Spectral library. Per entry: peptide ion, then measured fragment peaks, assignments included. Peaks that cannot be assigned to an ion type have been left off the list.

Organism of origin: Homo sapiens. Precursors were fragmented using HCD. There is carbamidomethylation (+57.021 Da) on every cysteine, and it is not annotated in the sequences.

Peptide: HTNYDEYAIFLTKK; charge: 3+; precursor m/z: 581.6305
```text
(110.071 0.25) H immonium
(120.081 0.30) F immonium
(129.102 0.37) y(1)-H2O
(130.086 0.06) y(1)-NH3
(136.075 1.00) Y immonium
(147.112 0.10) y(1)
(157.133 0.06) int. AI-CO
(185.128 0.03) int. AI
(207.112 0.03) int. YA-CO
(212.139 0.03) int. TK-H2O
(215.138 0.02) int. LT
(216.097 0.04) int. TN
(230.149 0.19) int. TK
(233.164 0.09) int. IF-CO
(235.106 0.03) int. YA
(239.113 0.07) b(2)
(245.076 0.03) int. DE
(257.197 0.02) y(2)-H2O
(261.159 0.10) int. IF
(275.207 0.09) y(2)
(318.707 0.03) y(5)++
(332.196 0.03) int. AIF
(353.155 0.05) b(3)
(362.205 0.04) int. FLT
(375.248 0.04) y(6)++
(376.254 0.16) y(3)
(471.328 0.02) y(4)-H2O
(489.338 0.11) y(4)
(516.218 0.07) b(4)
(613.236 0.04) b(5)-H2O
(631.245 0.14) b(5)
(636.406 0.28) y(5)
(732.288 0.03) a(6)
(742.279 0.08) b(6)-H2O
(749.490 0.16) y(6)
(760.287 0.35) b(6)
(820.527 0.12) y(7)
(895.356 0.03) a(7)
(905.339 0.04) b(7)-H2O
(906.328 0.02) b(7)-NH3
(923.349 0.14) b(7)
(976.375 0.05) b(8)-H2O
(983.596 0.03) y(8)
(994.385 0.14) b(8)
(1107.476 0.03) b(9)
```
Estimated probability: 99%

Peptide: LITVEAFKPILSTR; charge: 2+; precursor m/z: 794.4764
```text
(120.081 0.11) F immonium
(173.128 0.13) int. TV-CO
(175.118 0.12) y(1)
(199.180 0.32) a(2)
(201.123 0.09) int. TV
(215.140 0.05) int. IT
(227.175 0.25) b(2)
(300.154 0.05) int. VEA
(310.211 0.25) b(3)-H2O
(328.221 0.13) b(3)
(330.165 0.07) int. TVE
(409.278 0.07) b(4)-H2O
(581.334 0.25) y(10)++
(627.365 0.08) b(6)
(630.872 0.09) y(11)++
(681.396 0.49) y(12)++
(686.416 1.00) y(6)
(814.510 0.24) y(7)
(961.582 0.41) y(8)
(1032.613 0.52) y(9)
(1161.667 0.52) y(10)
(1260.723 0.10) y(11)
(1361.777 0.13) y(12)
(1362.789 0.13) y(12) isotope
```
Estimated probability: 99%